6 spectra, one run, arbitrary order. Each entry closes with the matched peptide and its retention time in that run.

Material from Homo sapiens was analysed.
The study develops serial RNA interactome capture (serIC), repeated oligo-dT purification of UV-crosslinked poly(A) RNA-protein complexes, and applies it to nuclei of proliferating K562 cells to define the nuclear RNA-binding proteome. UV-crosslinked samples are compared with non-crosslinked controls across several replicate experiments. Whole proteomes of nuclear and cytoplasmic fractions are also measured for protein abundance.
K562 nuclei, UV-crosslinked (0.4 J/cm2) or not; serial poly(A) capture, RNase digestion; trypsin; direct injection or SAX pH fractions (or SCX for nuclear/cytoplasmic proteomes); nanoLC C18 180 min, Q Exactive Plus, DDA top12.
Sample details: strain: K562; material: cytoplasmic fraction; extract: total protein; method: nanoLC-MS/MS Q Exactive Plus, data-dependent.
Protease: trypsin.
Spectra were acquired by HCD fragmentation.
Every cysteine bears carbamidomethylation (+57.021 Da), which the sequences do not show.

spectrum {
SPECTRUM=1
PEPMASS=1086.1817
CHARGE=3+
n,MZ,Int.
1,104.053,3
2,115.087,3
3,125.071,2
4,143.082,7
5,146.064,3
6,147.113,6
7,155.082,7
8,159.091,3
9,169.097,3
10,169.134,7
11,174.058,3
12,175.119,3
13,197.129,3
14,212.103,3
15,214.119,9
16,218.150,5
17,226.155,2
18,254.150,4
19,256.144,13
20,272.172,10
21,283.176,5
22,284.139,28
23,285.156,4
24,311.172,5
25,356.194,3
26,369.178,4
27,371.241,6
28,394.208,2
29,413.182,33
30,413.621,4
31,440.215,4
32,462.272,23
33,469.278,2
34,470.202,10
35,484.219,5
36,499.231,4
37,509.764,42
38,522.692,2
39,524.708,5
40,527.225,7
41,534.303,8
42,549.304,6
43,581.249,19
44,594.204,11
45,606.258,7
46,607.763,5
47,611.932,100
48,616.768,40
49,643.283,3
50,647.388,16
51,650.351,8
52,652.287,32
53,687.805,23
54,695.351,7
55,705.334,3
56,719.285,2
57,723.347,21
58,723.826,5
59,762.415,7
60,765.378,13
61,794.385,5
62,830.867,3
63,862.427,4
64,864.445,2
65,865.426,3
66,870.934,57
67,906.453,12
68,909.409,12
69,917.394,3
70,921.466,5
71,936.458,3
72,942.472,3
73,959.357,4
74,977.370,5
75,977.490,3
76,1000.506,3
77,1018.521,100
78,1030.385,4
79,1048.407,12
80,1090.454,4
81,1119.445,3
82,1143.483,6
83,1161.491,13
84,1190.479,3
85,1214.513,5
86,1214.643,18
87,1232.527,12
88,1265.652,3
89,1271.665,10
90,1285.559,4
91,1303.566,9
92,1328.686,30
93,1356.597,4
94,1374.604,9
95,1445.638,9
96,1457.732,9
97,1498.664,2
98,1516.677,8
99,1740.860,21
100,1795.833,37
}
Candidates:
#1 AASGEDSTEEALAAAAAPWEGGPVPGVDTSPFAK - confident
Peak assignments: a2 (115.087) | b2-H2O (125.071) | b2 (143.082) | y1 (147.113) | int. GP (155.082) | immonium W (159.091) | int. AP (169.097) | int. PV-CO (169.134) | int. PV (197.129) | b3-H2O (212.103) | int. AAA (214.119) | y2 (218.150) | int. GPV (254.150) | int. PW-CO (256.144) | int. PW (284.139) | int. AAAA (285.156) | int. AAAP (311.172) | int. PGVD (369.178) | int. PWE (413.182) | y4 (462.272) | int. PWEG (470.202) | int. APWE (484.219) | y10^2 (509.764) | int. PWEGG (527.225) | y5 (549.304) | y6 (650.351) | b8 (719.285) | y7 (765.378) | y17-NH3^2 (862.427) | y8 (864.445) | y17^2 (870.934) | y18^2 (906.453) | y9 (921.466) | b10-H2O (959.357) | b10 (977.370) | y20^2 (977.490) | y10-H2O (1000.506) | y10 (1018.521) | b11 (1048.407) | b12-H2O (1143.483) | b12 (1161.491) | b13-H2O (1214.513) | y12 (1214.643) | b13 (1232.527) | y13 (1271.665) | b14-H2O (1285.559) | b14 (1303.566) | y14 (1328.686) | b15-H2O (1356.597) | b15 (1374.604) | b16 (1445.638) | y15 (1457.732) | b17-H2O (1498.664) | b17 (1516.677) | y17 (1740.860)
RT: 162.5 min

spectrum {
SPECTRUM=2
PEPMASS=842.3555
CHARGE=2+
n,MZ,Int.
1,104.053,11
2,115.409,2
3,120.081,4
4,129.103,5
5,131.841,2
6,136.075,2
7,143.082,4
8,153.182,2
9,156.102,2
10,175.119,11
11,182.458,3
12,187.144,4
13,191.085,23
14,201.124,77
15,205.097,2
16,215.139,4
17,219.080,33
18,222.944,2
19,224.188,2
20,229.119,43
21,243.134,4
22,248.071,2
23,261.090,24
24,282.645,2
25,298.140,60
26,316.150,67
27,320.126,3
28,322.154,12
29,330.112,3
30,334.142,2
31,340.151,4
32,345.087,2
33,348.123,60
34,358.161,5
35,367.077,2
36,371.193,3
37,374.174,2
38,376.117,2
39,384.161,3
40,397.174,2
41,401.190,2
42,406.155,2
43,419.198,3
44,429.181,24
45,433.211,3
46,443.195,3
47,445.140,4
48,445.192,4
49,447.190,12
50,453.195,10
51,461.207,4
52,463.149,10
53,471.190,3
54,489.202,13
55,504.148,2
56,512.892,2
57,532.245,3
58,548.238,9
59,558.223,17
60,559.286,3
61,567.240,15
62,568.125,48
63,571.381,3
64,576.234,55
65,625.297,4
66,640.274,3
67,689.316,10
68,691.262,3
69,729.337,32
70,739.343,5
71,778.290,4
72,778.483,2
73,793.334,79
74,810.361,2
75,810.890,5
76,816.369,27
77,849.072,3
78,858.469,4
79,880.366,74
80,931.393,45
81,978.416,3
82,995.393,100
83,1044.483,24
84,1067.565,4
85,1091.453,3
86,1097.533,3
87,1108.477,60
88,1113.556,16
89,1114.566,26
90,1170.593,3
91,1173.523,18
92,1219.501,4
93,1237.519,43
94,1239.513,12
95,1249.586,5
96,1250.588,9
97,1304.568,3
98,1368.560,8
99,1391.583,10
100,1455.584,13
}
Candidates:
#1 DISMEIDSPENMM(+15.99)R - probable
Peak assignments: immonium M (104.053) | y1 (175.119) | int. SM-CO (191.085) | a2 (201.124) | int. EI-CO (215.139) | int. SM (219.080) | b2 (229.119) | int. EI (243.134) | int. ME (261.090) | b3-H2O (298.140) | b3 (316.150) | y2 (322.154) | int. SME-H2O (330.112) | int. EID-H2O (340.151) | int. SME (348.123) | int. EID (358.161) | int. MEI (374.174) | a4 (419.198) | b4-H2O (429.181) | int. EIDS (445.192) | b4 (447.190) | y3 (453.195) | int. ISME (461.207) | int. MEID (489.202) | a5 (548.238) | b5-H2O (558.223) | y4 (567.240) | b5 (576.234) | b6 (689.316) | y6-CH4SO (729.337) | y6 (793.334) | p-CH4SO^2 (810.361) | y7-CH4SO (816.369) | y7 (880.366) | y8-CH4SO (931.393) | y8 (995.393) | y9-CH4SO (1044.483) | y9-NH3 (1091.453) | y9 (1108.477) | y10-CH4SO (1173.523) | y10-H2O (1219.501) | y10 (1237.519) | y11-CH4SO (1304.568) | y11 (1368.560) | y12 (1455.584)
RT: 90.8 min

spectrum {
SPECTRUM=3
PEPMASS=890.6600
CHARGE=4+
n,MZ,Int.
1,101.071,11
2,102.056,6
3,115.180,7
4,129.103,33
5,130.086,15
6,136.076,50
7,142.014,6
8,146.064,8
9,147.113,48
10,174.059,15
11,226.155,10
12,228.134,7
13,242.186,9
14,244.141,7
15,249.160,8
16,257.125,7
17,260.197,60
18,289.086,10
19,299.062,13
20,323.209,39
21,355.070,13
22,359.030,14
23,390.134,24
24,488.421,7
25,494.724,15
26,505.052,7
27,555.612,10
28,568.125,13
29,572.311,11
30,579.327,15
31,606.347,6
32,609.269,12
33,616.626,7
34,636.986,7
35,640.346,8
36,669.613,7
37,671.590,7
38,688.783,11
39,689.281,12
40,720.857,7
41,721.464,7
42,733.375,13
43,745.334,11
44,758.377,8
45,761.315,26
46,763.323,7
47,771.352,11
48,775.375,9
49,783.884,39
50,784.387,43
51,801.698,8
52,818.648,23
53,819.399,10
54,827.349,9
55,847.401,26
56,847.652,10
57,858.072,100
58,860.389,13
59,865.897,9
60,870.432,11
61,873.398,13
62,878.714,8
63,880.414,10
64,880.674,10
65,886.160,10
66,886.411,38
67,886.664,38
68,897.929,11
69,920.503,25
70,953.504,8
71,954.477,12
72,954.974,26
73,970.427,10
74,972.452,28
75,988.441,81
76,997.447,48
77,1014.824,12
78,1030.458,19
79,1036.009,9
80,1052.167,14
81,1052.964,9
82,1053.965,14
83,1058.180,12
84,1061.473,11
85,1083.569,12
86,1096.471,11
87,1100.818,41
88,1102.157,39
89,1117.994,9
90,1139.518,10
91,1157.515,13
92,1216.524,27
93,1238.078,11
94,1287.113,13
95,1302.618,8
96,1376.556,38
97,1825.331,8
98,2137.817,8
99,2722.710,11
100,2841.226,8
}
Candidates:
#1 (+42.01)-MDTQKDVQPPKQQPMIYICGECHTENEIK - confident
Peak assignments: immonium Q (101.071) | immonium E (102.056) | y1-H2O (129.103) | y1-NH3 (130.086) | immonium Y (136.076) | a1 (146.064) | y1 (147.113) | b1 (174.059) | int. PK (226.155) | int. VQ (228.134) | y2-H2O (242.186) | int. QQ (257.125) | y2 (260.197) | b2 (289.086) | int. PPK (323.209) | b3 (390.134) | b8^2 (494.724) | int. PPKQQ (579.327) | y11^2 (688.783) | y11^2 13C (689.281) | y6 (733.375) | b6 (761.315) | b13-NH3^2 (775.375) | b13^2 (783.884) | b13^2 13C (784.387) | y27^4 (818.648) | y28^4 (847.401) | y28^4 13C (847.652) | y21^3 (858.072) | b7 (860.389) | y7 (870.432) | p-H2O^4 (886.160) | p-NH3^4 (886.411) | p-NH3^4 13C (886.664) | b15^2 (897.929) | b16^2 (954.477) | b16^2 13C (954.974) | b8-H2O (970.427) | b8 (988.441) | y16^2 (997.447) | y25^3 (1014.824) | y8 (1030.458) | b17^2 (1036.009) | y17-NH3^2 (1052.964) | y17^2 (1061.473) | b27^3 (1100.818) | y10 (1216.524) | y20^2 (1238.078) | y11 (1376.556)
RT: 91.4 min

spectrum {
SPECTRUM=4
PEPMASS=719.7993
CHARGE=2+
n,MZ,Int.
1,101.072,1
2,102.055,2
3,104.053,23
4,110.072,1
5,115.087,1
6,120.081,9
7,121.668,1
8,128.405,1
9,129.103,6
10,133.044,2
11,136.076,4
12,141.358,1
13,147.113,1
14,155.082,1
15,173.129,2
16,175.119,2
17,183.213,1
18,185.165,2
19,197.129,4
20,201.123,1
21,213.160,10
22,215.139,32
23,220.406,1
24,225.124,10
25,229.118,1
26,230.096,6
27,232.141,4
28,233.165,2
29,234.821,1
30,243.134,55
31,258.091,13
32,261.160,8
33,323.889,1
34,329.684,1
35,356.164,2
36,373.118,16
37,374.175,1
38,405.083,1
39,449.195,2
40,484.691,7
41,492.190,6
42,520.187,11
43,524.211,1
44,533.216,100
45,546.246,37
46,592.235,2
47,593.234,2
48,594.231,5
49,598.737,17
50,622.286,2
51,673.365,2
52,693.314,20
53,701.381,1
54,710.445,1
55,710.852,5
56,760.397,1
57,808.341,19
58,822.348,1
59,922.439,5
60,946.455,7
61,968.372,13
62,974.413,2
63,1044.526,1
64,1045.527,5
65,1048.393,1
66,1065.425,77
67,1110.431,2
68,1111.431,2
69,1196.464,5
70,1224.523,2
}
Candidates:
#1 ELMPCDFPGCGR - confident
Peak assignments: a1 (102.055) | immonium M (104.053) | immonium F (120.081) | immonium C(cam) (133.044) | int. PG (155.082) | y1 (175.119) | a2 (215.139) | b2-H2O (225.124) | int. PC-CO (230.096) | y2 (232.141) | b2 (243.134) | int. PC (258.091) | b3-H2O (356.164) | int. PCD (373.118) | b3 (374.175) | y4 (449.195) | y8^2 (484.691) | int. PCDF (520.187) | y9-H2O^2 (524.211) | y9^2 (533.216) | y5 (546.246) | y10^2 (598.737) | y6 (693.314) | y7 (808.341) | y8 (968.372) | y9-NH3 (1048.393) | y9 (1065.425) | y10 (1196.464)
RT: 88.4 min

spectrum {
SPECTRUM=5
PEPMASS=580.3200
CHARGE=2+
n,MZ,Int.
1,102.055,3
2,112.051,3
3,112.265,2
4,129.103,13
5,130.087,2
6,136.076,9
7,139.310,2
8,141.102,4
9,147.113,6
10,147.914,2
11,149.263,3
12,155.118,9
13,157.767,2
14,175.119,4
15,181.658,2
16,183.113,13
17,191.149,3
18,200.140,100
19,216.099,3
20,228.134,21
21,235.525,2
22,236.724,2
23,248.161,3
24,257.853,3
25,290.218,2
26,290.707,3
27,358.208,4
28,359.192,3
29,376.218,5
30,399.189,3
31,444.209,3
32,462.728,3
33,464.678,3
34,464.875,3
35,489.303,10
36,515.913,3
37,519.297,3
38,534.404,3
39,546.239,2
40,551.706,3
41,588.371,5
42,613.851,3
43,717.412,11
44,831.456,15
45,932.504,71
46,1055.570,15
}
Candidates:
#1 NITNEVLQTK - confident
Peak assignments: immonium E (102.055) | y1-H2O (129.103) | y1-NH3 (130.087) | y1 (147.113) | a2 (200.140) | int. TN (216.099) | b2 (228.134) | y2 (248.161) | y3-H2O (358.208) | y3-NH3 (359.192) | y3 (376.218) | int. TNEV (444.209) | y4 (489.303) | y5 (588.371) | y6 (717.412) | y7 (831.456) | y8 (932.504)
RT: 60.4 min

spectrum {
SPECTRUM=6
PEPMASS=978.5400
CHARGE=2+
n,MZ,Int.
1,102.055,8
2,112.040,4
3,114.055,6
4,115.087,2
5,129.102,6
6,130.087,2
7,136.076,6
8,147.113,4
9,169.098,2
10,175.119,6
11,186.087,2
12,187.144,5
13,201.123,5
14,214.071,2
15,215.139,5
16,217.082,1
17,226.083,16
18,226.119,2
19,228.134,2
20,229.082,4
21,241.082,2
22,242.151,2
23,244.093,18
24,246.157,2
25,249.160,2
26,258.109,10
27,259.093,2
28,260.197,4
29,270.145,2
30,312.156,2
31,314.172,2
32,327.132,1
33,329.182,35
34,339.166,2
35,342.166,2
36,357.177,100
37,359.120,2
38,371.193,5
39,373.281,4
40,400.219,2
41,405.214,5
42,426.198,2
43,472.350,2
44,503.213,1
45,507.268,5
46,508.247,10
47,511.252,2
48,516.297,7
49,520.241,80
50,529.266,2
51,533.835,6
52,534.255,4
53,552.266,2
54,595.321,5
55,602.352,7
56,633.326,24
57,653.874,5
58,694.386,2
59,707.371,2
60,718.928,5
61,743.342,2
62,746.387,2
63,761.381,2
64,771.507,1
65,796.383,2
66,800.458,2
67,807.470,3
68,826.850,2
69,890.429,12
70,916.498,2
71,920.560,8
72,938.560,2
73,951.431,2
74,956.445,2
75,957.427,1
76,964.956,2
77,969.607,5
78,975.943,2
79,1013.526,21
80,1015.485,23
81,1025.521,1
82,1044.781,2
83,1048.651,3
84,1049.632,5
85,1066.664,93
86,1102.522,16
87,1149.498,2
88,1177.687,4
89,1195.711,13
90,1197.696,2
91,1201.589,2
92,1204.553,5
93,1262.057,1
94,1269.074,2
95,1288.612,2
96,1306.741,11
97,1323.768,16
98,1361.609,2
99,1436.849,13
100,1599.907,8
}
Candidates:
#1 (+42.01)-SNIYIQEPPTNGKVLLK - confident
Peak assignments: a1 (102.055) | y1-H2O (129.102) | y1-NH3 (130.087) | immonium Y (136.076) | y1 (147.113) | b2-H2O (226.083) | int. NI (228.134) | int. IQ (242.151) | b2 (244.093) | int. QE (258.109) | y2 (260.197) | a3 (329.182) | b3-H2O (339.166) | b3 (357.177) | int. IQE (371.193) | y3 (373.281) | int. YIQ (405.214) | y4 (472.350) | b4-NH3 (503.213) | b4 (520.241) | y10^2 (533.835) | int. YIQE (534.255) | int. PPTNGK (595.321) | b5 (633.326) | y12-NH3^2 (653.874) | y13^2 (718.928) | b6 (761.381) | y7 (771.507) | y14^2 (800.458) | b7 (890.429) | y9 (969.607) | y10-H2O (1048.651) | y10-NH3 (1049.632) | y10 (1066.664) | y11-H2O (1177.687) | y11 (1195.711) | y12-NH3 (1306.741) | y12 (1323.768) | y13 (1436.849) | y14 (1599.907)
RT: 110.7 min